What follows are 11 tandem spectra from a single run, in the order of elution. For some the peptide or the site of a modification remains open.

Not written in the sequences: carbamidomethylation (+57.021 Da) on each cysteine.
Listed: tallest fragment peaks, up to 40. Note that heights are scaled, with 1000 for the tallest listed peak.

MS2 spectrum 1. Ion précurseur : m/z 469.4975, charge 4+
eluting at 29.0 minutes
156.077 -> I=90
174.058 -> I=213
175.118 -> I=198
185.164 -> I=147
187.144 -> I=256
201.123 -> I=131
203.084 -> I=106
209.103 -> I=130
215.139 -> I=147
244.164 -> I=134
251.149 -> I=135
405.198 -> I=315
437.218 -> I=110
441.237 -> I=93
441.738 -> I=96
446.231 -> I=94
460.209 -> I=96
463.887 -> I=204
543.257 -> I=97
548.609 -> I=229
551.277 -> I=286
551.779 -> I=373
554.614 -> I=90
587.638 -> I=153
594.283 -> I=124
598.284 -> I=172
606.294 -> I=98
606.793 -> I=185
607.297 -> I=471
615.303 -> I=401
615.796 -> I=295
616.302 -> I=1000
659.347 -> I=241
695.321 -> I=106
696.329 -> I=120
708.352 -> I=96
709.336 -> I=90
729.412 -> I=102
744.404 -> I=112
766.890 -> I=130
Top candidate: HLLDDDGQGKPEKPPTK
ID confidence: about even
Ion assignments: {"b2": 251.149, "b5": 594.283, "b13-H2O^2": 708.352}

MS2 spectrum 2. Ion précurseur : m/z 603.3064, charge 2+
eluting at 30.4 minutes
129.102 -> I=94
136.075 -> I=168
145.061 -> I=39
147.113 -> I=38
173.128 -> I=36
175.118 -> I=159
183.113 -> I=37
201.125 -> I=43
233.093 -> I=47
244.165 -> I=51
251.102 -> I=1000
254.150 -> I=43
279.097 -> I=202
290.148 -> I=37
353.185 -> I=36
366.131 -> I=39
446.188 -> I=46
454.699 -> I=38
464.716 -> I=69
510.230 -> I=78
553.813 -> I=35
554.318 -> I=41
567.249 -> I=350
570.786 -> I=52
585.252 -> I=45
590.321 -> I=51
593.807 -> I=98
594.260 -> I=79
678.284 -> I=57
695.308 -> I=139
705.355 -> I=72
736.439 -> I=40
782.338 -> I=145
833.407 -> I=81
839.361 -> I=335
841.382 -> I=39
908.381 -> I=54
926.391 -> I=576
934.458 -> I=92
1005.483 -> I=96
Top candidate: VTATQDSTNLR
ID confidence: almost certain
Chemical formula: C48H84N16O20
Calculated mass: 1204.6048 Da
Error: -5.4 ppm
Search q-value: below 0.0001
Ion assignments: {"a2": 173.128, "y1": 175.118, "b2-H2O": 183.113, "b2": 201.125, "a3": 244.165, "b3-H2O": 254.150, "y6^2": 353.185, "y5": 590.321, "y6": 705.355, "y7": 833.407, "y8": 934.458, "y9": 1005.483}
Probable second peptide in the scan: DYSGSQGGYDR, charge 2, m/z 602.74; its peaks: b2 279.097, y2 290.148, b3 366.131, y4 510.230, y5 567.249, y6 695.308, y7 782.338, y8 839.361, y9 926.391

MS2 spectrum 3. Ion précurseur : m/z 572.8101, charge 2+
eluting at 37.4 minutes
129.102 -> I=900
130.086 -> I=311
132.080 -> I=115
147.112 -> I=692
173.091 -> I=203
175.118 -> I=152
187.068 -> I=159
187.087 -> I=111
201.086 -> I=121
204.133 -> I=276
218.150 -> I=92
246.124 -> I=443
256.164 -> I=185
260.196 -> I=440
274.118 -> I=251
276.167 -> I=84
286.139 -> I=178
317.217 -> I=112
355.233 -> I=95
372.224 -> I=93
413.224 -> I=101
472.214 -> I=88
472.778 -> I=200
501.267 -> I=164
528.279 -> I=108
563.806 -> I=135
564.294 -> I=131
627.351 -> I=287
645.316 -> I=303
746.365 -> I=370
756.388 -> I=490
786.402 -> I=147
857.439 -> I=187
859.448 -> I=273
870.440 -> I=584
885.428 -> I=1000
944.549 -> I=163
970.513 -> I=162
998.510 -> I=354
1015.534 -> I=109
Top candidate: LREEVEELK
ID confidence: almost certain
Chemical formula: C49H85N13O18
Calculated mass: 1143.6136 Da
Error: -6.9 ppm
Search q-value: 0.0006
Ion assignments: {"y1-H2O": 129.102, "y1-NH3": 130.086, "y1": 147.112, "y2": 260.196, "b4": 528.279, "parent-H2O^2": 563.806, "parent-NH3^2": 564.294, "b5": 627.351, "b6": 756.388, "a7": 857.439, "b7": 885.428, "a8": 970.513, "b8": 998.510}
Probable second peptide in the scan: EGVLTGSPEQK, charge 2, m/z 572.79; its peaks: b3 286.139, y4 501.267, y6 645.316, y7 746.365, y8 859.448, y10 1015.534

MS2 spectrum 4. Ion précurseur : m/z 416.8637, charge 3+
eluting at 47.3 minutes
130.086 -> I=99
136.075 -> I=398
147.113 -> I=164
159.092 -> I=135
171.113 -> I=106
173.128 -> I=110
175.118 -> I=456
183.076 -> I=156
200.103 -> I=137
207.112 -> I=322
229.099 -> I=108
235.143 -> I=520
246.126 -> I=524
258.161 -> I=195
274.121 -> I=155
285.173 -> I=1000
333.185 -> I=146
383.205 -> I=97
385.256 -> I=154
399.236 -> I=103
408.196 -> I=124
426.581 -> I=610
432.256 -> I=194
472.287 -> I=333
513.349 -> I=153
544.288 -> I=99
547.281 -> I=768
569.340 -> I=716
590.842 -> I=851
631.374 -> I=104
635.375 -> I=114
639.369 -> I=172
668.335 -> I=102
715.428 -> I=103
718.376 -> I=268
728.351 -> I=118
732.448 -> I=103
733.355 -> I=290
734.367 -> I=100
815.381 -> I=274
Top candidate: AQSFSGDLMHR
ID confidence: highly likely
Chemical formula: C52H81N17O17S
Calculated mass: 1247.5717 Da
Error: -1.9 ppm
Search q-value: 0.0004
Source protein: Transmembrane protein 87A (Tmem87a, A0A8C2LJ03)
Taxon: Cricetulus griseus
Ion assignments: {"y1": 175.118, "b2-NH3": 183.076, "b2": 200.103, "y7^2": 408.196, "y6": 728.351, "y7": 815.381}

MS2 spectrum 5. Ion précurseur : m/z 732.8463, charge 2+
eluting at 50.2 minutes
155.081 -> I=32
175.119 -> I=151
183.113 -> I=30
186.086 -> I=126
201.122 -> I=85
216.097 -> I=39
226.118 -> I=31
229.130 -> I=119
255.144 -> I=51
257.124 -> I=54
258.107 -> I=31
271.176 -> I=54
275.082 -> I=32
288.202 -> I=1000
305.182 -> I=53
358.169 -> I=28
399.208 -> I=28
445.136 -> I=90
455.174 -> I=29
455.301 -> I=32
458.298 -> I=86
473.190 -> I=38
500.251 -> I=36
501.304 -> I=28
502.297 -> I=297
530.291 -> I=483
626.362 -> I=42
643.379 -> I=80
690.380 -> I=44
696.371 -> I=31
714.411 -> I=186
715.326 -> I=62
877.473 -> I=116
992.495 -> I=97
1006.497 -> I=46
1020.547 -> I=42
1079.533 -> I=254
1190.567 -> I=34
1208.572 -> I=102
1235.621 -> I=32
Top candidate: GAGAESDYALPQGTK
ID confidence: almost certain
Chemical formula: C62H97N17O24
Calculated mass: 1463.6892 Da
Error: -7.6 ppm
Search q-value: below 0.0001
Source protein: DNA replication complex GINS protein PSF3 (Gins3, G3I2X6)
Taxon: Cricetulus griseus
Ion assignments: {"b3": 186.086, "a4": 229.130, "b4": 257.124, "internal GAE": 258.107, "y3": 305.182, "y5": 530.291, "y6": 643.379, "y7": 714.411, "y8": 877.473, "y9": 992.495, "y10": 1079.533, "y11-H2O": 1190.567, "y11": 1208.572}

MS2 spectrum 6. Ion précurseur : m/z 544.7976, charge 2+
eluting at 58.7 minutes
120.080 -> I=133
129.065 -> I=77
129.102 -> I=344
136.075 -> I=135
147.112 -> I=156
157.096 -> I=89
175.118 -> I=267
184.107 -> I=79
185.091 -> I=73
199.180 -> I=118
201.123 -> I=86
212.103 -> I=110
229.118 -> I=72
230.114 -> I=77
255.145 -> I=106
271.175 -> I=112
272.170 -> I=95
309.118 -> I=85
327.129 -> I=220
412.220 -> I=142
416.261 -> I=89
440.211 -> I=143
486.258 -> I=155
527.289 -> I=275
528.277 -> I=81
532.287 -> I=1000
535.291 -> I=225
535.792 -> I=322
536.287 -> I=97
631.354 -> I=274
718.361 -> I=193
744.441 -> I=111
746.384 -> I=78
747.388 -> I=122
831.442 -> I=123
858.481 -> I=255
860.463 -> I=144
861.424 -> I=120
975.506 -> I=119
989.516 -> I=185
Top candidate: VGTLEEELAK
ID confidence: highly likely
Chemical formula: C47H81N11O18
Calculated mass: 1087.5761 Da
Error: +4.2 ppm
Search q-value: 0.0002
Ion assignments: {"a2": 129.102, "y1": 147.112, "b2": 157.096, "y2-NH3": 201.123, "y9-H2O^2": 486.258, "parent-H2O^2": 535.792, "parent-NH3^2": 536.287, "y6": 718.361, "y7": 831.442, "y9": 989.516}

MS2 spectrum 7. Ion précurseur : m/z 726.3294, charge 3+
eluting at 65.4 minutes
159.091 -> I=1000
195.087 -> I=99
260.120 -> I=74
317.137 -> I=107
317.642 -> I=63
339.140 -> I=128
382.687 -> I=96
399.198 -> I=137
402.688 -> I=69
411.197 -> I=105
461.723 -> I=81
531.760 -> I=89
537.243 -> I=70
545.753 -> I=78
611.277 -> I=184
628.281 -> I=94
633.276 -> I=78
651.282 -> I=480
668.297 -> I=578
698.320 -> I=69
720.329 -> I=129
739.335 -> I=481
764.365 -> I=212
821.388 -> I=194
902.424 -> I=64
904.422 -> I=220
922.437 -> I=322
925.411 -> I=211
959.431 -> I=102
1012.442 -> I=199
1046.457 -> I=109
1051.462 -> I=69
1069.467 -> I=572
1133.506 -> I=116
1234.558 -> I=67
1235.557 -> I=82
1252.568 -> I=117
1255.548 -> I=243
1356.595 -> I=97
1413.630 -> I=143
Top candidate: HGGSPTNLGTWGSWAGPDHDK
ID confidence: almost certain
Chemical formula: C95H133N29O31
Calculated mass: 2175.9722 Da
Error: -2.7 ppm
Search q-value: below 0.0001
Ion assignments: {"imm(W)": 159.091, "b2": 195.087, "b6-H2O^2": 260.120, "b7-H2O^2": 317.137, "b4": 339.140, "b8^2": 382.687, "y3": 399.198, "b9-NH3^2": 402.688, "b9^2": 411.197, "b10^2": 461.723, "b6": 537.243, "b11-H2O^2": 545.753, "y5": 611.277, "y11^2": 628.281, "b7-H2O": 633.276, "b7": 651.282, "y6": 668.297, "parent-H2O^3": 720.329, "y7": 739.335, "b8": 764.365, "b9": 821.388, "b10-H2O": 904.422, "b10": 922.437, "y8": 925.411, "y9": 1012.442, "y10-H2O": 1051.462, "y10": 1069.467, "b13-H2O": 1234.558, "b13-H2O 13C": 1235.557, "b13": 1252.568, "y11": 1255.548, "y12": 1356.595, "y13": 1413.630}

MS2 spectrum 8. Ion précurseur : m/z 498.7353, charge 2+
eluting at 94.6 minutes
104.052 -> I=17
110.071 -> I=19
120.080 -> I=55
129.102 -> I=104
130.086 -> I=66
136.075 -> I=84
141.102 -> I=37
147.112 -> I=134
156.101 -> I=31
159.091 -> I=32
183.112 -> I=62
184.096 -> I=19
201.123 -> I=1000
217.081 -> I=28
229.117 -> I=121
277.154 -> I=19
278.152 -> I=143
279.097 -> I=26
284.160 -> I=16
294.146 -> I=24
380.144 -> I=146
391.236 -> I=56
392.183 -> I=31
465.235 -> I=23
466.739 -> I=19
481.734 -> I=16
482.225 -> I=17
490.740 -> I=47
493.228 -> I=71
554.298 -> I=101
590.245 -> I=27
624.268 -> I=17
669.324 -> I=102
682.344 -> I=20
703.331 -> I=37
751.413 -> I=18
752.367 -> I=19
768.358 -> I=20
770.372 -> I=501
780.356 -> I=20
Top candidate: DITYEPMK
ID confidence: highly likely
Chemical formula: C44H69N9O15S
Calculated mass: 995.4634 Da
Error: -7.4 ppm
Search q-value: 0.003
Ion assignments: {"imm(M)": 104.052, "y1-H2O": 129.102, "y1-NH3": 130.086, "imm(Y)": 136.075, "y1": 147.112, "a2": 201.123, "b2": 229.117, "y2": 278.152, "a4": 465.235, "b4": 493.228, "y6": 768.358}

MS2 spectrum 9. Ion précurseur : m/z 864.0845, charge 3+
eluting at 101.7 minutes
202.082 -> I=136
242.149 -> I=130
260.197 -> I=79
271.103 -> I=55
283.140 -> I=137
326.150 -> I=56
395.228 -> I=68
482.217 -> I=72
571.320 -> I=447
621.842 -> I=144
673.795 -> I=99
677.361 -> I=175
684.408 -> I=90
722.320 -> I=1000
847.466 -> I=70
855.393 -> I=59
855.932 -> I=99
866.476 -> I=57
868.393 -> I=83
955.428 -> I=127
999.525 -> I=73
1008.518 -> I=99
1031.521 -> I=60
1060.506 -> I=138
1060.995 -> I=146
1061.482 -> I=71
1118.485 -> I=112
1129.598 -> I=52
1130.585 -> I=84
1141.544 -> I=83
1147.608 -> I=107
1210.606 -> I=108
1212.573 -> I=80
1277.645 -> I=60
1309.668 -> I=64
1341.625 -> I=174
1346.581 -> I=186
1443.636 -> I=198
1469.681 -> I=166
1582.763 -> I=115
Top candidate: LQTQPPSLPGQPPMYSGTIDCFR
ID confidence: highly likely
Chemical formula: C114H176N30O35S2
Calculated mass: 2589.2356 Da
Error: -1.5 ppm
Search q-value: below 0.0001
Ion assignments: {"b2": 242.149, "internal PGQ": 283.140, "internal PPM": 326.150, "internal PPSL": 395.228, "y3": 482.217, "y11^2": 673.795, "y12^2": 722.320, "b8-H2O": 847.466, "y7": 868.393, "y8": 955.428, "y19^2": 1060.506, "y9": 1118.485, "b11-H2O": 1129.598, "b11-NH3": 1130.585, "b11": 1147.608, "y11": 1346.581, "y12": 1443.636}

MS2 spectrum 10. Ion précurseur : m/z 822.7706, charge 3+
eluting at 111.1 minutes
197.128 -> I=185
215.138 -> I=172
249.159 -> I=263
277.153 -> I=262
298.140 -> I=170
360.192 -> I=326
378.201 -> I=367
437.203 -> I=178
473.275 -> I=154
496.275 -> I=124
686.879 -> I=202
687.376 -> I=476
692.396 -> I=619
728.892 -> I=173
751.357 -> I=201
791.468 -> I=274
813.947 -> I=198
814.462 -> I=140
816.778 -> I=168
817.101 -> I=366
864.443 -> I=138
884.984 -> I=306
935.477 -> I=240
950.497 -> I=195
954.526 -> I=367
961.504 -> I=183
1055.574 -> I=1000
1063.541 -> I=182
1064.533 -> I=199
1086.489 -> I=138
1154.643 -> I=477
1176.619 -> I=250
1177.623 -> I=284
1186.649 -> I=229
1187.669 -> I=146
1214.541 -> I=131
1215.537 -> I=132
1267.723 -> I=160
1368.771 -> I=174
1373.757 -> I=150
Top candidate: QPEVLMPELGSVPKPSDFQVLR
ID confidence: highly likely
Chemical formula: C111H180N28O33S
Calculated mass: 2465.2988 Da
Error: -3.6 ppm
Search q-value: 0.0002
Ion assignments: {"b4-NH3": 437.203, "y12^2": 686.879, "y7": 864.443, "y16^2": 884.984, "y17^2": 950.497, "y8": 961.504, "y10": 1186.649}
Probable second peptide in the scan: LYTLVTYVPVTTFK, charge 2, m/z 822.96; its peaks: b2 277.153, b3 378.201, y4 496.275, y6 692.396, y8 954.526, y9 1055.574, y10 1154.643, y11 1267.723, y12 1368.771

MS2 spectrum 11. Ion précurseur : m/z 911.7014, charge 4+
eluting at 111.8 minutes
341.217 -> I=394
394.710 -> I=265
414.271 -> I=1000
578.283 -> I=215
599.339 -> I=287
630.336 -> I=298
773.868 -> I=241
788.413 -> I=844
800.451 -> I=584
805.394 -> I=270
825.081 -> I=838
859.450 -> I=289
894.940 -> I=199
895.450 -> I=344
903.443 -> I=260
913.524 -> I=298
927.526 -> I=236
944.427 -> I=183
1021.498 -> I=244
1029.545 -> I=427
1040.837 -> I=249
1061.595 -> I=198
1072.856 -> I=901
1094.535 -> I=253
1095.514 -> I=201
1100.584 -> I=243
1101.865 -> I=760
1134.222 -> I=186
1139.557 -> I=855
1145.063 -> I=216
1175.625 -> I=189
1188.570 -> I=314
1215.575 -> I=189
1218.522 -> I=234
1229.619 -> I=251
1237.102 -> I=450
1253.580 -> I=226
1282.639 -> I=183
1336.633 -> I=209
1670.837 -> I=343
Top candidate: NIISPPWDFRDFEVEKPNTEEAGLAPLENSTK
ID confidence: highly likely
Chemical formula: C163H247N41O54
Calculated mass: 3642.7842 Da
Error: -2.1 ppm
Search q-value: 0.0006
Ion assignments: {"b3": 341.217, "y7^2": 394.710, "y5": 578.283, "y7": 788.413, "y8": 859.450, "y10": 1029.545, "y28^3": 1072.856, "y11": 1100.584, "y29^3": 1101.865, "y30^3": 1139.557, "b23^2": 1336.633, "y16": 1670.837}

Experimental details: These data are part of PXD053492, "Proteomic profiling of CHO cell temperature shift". Sample from Cricetulus griseus. The sample: strain: CHO-K1 (monoclonal antibody producing); material: cells; medium: SFM-II; treatment: temperature shift to 31 °C. Protease for the digest: trypsin. Which instrument and fragmentation? Orbitrap Eclipse and HCD.